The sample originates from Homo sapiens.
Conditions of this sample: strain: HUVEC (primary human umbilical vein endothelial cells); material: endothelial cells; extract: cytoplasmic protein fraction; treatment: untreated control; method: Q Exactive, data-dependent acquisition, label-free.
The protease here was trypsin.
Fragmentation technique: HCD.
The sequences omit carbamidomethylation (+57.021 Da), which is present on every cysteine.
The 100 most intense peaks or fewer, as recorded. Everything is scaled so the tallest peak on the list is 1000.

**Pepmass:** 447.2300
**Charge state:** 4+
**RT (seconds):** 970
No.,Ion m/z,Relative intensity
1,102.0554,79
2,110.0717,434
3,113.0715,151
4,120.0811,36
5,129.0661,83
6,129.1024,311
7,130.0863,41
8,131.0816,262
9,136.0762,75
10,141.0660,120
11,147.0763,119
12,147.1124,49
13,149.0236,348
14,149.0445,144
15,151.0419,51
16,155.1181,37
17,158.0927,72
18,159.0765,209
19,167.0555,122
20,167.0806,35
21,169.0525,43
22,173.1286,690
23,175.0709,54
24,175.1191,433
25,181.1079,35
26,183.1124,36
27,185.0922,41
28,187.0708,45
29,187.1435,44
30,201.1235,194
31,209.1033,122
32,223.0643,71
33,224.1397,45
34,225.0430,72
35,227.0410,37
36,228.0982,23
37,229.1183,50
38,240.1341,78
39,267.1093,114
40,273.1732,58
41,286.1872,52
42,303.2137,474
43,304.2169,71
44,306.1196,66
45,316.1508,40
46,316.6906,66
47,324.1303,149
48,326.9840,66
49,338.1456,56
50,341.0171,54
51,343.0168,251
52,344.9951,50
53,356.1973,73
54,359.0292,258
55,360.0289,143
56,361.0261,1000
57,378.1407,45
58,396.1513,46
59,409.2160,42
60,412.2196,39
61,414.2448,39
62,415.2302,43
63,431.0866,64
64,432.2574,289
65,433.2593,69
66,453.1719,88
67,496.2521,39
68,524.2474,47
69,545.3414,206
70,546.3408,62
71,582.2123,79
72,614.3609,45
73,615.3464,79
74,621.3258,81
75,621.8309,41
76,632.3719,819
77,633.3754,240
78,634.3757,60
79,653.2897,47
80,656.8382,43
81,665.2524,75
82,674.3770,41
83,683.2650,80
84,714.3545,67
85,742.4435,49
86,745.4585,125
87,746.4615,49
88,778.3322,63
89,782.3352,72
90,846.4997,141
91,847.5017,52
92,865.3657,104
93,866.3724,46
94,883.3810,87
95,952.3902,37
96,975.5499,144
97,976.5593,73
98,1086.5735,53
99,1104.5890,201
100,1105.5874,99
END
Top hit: ASSLDAHEETISIEKR
Confidence in the match: secure, 99%
Elemental formula: C74H124N22O29
Monoisotopic mass: 1784.8905 Da
Matched intensity: 48%
Protein's organism: Homo sapiens
Measured neutral mass: 1784.891 Da
Order taken from the database: A1-S2, S3-L4
Annotation: 175.1191: y1 | 303.2137: y2 | 432.2574: y3 | 545.3414: y4 | 273.1732: y4++ | 632.3719: y5 | 316.6906: y5++ | 745.4585: y6 | 846.4997: y7 | 975.5499: y8 | 1104.5890: y9 | 621.3258: y10++ | 656.8382: y11++ | 714.3545: y12++ | 159.0765: b2 | 158.0927: y1-NH3 | 286.1872: y2-NH3 | 414.2448: y3-H2O | 415.2302: y3-NH3 | 614.3609: y5-H2O | 615.3464: y5-NH3 | 1086.5735: y9-H2O | 141.0660: b2-H2O | 228.0982: b3-H2O | 131.0816: a2 | 316.1508: int. SLD | 324.1303: int. DAH | 338.1456: int. AHE | 378.1407: int. HEE-H2O | 396.1513: int. HEE | 453.1719: int. DAHE | 102.0554: immonium E | 110.0717: immonium H | 304.2169: y2 M+1 | 433.2593: y3 M+1 | 546.3408: y4 M+1 | 621.8309: y10++ M+1 | 633.3754: y5 M+1 | 634.3757: y5 M+2 | 746.4615: y6 M+1 | 847.5017: y7 M+1 | 976.5593: y8 M+1 | 1105.5874: y9 M+1